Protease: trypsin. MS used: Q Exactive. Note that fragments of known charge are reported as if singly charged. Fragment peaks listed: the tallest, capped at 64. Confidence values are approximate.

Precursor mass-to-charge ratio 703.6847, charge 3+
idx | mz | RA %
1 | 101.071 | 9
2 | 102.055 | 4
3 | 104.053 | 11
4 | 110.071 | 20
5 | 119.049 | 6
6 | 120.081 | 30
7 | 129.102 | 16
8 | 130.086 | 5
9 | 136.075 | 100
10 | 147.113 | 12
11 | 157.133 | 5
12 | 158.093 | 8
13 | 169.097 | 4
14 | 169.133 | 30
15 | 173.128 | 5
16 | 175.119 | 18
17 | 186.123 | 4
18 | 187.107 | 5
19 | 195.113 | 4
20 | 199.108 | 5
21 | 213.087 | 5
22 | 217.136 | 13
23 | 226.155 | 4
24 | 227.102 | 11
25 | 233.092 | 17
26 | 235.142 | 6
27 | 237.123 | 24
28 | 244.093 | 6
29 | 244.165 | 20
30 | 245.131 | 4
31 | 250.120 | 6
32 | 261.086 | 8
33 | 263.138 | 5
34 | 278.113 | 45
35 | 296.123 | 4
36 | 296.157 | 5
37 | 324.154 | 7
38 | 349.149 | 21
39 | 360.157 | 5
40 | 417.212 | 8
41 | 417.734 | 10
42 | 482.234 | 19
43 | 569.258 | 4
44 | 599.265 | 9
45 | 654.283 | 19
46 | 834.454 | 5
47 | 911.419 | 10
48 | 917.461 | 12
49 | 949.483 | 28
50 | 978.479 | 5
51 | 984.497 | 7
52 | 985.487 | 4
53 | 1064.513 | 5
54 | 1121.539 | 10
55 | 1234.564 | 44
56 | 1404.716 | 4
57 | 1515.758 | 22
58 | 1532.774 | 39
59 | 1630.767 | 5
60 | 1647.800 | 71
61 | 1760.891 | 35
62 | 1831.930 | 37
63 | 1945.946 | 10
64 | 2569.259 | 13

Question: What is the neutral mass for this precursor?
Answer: Mass (neutral) 2108.032 Da, computed as (m/z − 1.00728) × 3.

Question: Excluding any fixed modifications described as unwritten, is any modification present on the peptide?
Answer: None to report.

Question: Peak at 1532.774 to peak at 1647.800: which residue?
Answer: Peak-to-peak difference 115.026; matches aspartate (D), residue mass 115.027.

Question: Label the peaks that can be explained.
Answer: {"immonium Q": 101.071, "immonium E": 102.055, "immonium F": 120.081, "immonium Y": 136.075, "y1-17": 158.093, "y1": 175.119, "internal-DQ": 244.093, "a2": 250.120, "b2-17": 261.086, "b2": 278.113, "b3": 349.149, "y6^2": 417.734, "y6": 834.454, "y7": 949.483, "y8": 1064.513, "y11": 1404.716, "y12-17": 1515.758, "y12": 1532.774, "y13-17": 1630.767, "y13": 1647.800, "y14": 1760.891, "y15": 1831.930, "y16": 1945.946}

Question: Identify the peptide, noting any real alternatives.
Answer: YNAIDQQLVDDRVEQFR
Confidence: secure

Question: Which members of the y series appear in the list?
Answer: y1, y6, y7, y8, y11, y12, y13, y14, y15 and y16.

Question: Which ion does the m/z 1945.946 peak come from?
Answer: The identity of the m/z 1945.946 peak is y16: the last 16 residues (NAIDQQLVDDRVEQFR), charge 1+.